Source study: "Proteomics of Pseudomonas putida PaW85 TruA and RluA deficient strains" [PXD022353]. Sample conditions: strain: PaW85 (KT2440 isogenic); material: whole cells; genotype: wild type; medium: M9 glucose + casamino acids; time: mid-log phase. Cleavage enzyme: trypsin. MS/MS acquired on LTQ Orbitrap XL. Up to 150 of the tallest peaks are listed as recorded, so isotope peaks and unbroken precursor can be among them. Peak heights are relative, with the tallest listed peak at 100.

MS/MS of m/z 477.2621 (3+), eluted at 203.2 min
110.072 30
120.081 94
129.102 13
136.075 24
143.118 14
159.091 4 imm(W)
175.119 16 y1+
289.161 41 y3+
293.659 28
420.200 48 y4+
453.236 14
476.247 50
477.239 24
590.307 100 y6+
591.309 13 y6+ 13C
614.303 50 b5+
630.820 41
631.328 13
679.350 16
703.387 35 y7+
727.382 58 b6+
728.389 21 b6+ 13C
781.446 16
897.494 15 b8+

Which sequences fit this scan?
  DGRWVIIGLMGGR (0.95)
  DGRWVLIGLMGGR (0.05)

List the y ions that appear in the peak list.
y1, y3, y4, y6 and y7.

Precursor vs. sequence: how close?
Calc. m/z 477.2626, error -1.1 ppm.